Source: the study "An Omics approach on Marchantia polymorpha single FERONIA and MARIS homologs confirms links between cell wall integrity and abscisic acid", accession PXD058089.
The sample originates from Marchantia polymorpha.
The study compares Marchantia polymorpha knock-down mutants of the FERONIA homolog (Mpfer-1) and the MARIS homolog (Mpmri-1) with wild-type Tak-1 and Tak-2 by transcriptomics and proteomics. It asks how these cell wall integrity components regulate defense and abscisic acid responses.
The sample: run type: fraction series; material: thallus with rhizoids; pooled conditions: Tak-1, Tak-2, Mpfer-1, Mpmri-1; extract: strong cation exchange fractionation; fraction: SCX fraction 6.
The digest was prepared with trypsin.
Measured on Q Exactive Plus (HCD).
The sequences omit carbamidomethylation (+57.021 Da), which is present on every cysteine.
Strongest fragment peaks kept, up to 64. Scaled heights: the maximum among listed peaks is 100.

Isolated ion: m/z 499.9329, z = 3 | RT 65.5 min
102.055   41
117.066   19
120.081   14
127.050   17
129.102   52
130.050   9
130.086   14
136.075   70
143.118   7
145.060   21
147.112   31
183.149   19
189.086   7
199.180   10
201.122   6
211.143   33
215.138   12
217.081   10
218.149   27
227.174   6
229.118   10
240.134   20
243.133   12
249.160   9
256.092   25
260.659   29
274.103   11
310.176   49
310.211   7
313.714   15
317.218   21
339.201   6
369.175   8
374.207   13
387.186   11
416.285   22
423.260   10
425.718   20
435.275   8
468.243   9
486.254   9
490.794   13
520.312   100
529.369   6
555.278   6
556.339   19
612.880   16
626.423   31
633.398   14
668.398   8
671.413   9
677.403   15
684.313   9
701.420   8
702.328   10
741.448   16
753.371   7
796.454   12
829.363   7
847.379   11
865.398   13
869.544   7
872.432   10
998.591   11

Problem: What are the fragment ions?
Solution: 147.112 y1 +K, 310.176 y2 +Y, 423.260 y3 +L, 520.312 y4 +P, 260.659 y4++, 633.398 y5 +L, 796.454 y6 +Y, 486.254 b4, 702.328 b6 +SE, 865.398 b7 +Y, 129.102 y1-H2O, 130.086 y1-NH3, 240.134 b2-H2O, 339.201 b3-H2O, 468.243 b4-H2O, 555.278 b5-H2O, 684.313 b6-H2O, 847.379 b7-H2O, 102.055 a1, 183.149 int LP-CO, 189.086 int ES-CO, 201.122 int VE-CO, 211.143 int LP, 217.081 int ES, 229.118 int VE, 374.207 int YLP, 136.075 Imm-Y

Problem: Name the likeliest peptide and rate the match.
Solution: EKVESEYLPLYK - 99%
Probable co-eluting peptide: GSELIEKDPLVVAK (3+), giving 145.060 b2, 218.149 y2, 274.103 b3, 317.218 y3, 387.186 b4, 416.285 y4, 529.369 y5, 626.423 y6, 741.448 y7, 869.544 y8, 872.432 b8, 998.591 y9